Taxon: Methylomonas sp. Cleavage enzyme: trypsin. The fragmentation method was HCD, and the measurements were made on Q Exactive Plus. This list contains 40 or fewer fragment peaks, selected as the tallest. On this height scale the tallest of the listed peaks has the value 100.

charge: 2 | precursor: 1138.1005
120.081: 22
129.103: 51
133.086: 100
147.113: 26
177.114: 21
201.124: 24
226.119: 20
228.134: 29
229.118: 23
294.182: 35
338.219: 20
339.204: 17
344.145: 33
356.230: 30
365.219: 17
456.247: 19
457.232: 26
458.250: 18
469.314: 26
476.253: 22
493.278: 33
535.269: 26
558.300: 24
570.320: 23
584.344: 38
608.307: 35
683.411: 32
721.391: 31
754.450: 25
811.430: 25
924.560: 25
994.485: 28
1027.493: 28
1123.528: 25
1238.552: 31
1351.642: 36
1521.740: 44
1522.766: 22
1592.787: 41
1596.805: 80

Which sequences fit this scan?
- KNILDVAGLLDEGTDIDQAFK 0.90

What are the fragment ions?
- 147.113: y1+
- 294.182: y2+
- 365.219: y3+
- 493.278: y4+
- 608.307: y5+
- 721.391: y6+
- 994.485: y9+
- 1123.528: y10+
- 1238.552: y11+
- 1351.642: y12+
- 1521.740: y14+
- 1592.787: y15+
- 356.230: b3+
- 469.314: b4+
- 584.344: b5+
- 683.411: b6+
- 754.450: b7+
- 924.560: b9+
- 129.103: y1-H2O+
- 476.253: y4-NH3+
- 226.119: b2-NH3+
- 338.219: b3-H2O+
- 339.204: b3-NH3+
- 201.124: internal-LD-CO
- 228.134: internal-NI
- 229.118: internal-LD
- 344.145: internal-DID
- 456.247: internal-NILD
- 120.081: imm F

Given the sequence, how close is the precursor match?
Taking 1138.0944 as the calculated m/z, the error equals +5.3 ppm.

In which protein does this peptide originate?
Na(+)-translocating NADH-quinone reductase subunit C (nqrC, A0A177NBD5, Methylomonas koyamae), residues 76 to 96.

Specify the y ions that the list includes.
y1, y2, y3, y4, y5, y6, y9, y10, y11, y12, y14 and y15.